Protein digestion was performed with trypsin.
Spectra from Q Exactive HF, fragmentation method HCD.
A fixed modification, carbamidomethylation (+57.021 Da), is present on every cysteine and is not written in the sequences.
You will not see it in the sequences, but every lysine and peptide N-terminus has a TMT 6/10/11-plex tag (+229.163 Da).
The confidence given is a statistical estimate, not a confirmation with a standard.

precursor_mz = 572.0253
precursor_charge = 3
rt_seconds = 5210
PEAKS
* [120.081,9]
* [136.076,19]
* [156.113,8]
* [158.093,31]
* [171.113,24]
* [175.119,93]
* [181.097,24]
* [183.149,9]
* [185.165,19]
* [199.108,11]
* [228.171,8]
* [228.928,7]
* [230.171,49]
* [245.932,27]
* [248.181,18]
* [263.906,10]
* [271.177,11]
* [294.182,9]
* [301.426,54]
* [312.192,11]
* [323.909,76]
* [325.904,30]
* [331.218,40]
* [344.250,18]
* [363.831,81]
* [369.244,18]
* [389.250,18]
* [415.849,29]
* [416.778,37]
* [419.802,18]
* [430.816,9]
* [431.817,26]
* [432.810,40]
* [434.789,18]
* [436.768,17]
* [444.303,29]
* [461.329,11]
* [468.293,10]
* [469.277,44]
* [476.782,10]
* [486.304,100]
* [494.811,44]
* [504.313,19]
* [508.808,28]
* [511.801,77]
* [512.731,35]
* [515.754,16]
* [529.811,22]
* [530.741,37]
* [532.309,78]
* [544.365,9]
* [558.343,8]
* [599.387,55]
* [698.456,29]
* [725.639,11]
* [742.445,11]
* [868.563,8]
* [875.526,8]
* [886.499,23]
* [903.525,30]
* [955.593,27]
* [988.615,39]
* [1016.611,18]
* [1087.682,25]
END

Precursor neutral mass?
A neutral mass of 1713.054 Da follows from (m/z − 1.00728) × 3.

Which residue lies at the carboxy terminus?
Arginine, written R.

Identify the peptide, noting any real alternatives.
RYPLSGLVLPTLR
ID confidence: confident
Lower-ranked matches: none

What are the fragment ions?
y1 +R at 175.119; y3 +TL at 389.250; y4 +P at 486.304; y5 +L at 599.387; y6 +V at 698.456; y8 +GL at 868.563; y8(2+) at 434.789; y9 +S at 955.593; b6 at 903.525; b7 +L at 1016.611; b7(2+) at 508.808; b8(2+) +V at 558.343; y1-17 at 158.093; y2-17 at 271.177; y4-18 at 468.293; y4-17 at 469.277; b2-17 at 532.309; b4-17 at 742.445; b6-17 at 886.499; a6 at 875.526; a7 at 988.615; int LPT-18 at 294.182; int LPT at 312.192; immonium Y at 136.076; cleaved tag at 230.171

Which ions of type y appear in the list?
y1, y3, y4, y5, y6, y8 and y9.